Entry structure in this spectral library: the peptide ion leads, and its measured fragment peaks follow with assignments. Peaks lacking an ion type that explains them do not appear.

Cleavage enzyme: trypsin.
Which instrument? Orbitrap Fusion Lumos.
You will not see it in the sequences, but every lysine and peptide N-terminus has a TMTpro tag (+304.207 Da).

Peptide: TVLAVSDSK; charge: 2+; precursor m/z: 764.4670
305.214	24	tag ion
406.262	37	b1
451.319	45	y1
477.337	5	a2
487.319	4	b2-H2O
505.330	41	b2
538.351	100	y2
618.415	47	b3
653.380	10	y3
689.450	60	b4
740.409	49	y4
755.462	15	parent-H2O²⁺
788.518	33	b5
839.480	21	y5
875.554	8	b6
910.518	33	y6
990.577	29	b7
1023.599	18	y7
1077.614	7	b8
1122.668	15	y8
P(correct): 99%

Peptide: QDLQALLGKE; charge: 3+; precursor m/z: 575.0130
305.213	26	tag ion
433.273	14	b1
548.296	99	b2
580.359	17	y2
637.382	100	y3
661.382	65	b3
750.466	42	y4
789.440	34	b4
860.477	70	b5
973.560	14	b6
P(correct): 99%

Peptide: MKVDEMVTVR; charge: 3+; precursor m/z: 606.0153
175.119	54	y1
305.214	16	tag ion
375.234	16	y3
434.781	16	b2²⁺
436.255	13	b1
541.829	41	b4²⁺
671.869	79	b6²⁺
690.894	13	y9²⁺
721.405	21	b7²⁺
734.385	100	y6
762.922	31	b8-H2O²⁺
771.929	11	b8²⁺
948.480	19	y8
P(correct): 99%

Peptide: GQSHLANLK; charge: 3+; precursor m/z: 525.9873
110.071	52	immonium H
305.214	16	tag ion
348.691	29	b4-H2O²⁺
357.696	100	b4²⁺
414.238	22	b5²⁺
449.757	10	b6²⁺
451.320	46	y1
490.294	30	b2
506.777	13	b7²⁺
549.331	14	a3
559.315	19	b3-H2O
564.404	22	y2
577.326	80	b3
678.447	24	y3
714.384	22	b4
749.484	38	y4
P(correct): 99%

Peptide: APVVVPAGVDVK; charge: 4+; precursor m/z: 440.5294
141.102	27	int(PA-CO)
169.097	41	int(PA)
187.108	8	int(VD-CO)
215.102	3	int(VD)
226.118	38	int(PAG)
228.134	4	int(AGV)
272.124	6	int(GVD)
305.214	17	tag ion
325.186	14	int(VPAG)
343.160	20	int(AGVD)
376.251	69	b1
451.320	100	y1
473.304	4	b2
495.300	4	y7²⁺
539.282	4	int(PAGVDV)
544.377	9	a3
550.388	15	y2
572.372	58	b3
643.450	5	a4
665.415	15	y3
671.441	60	b4
770.509	30	b5
821.502	7	y5
892.546	4	y6
P(correct): 99%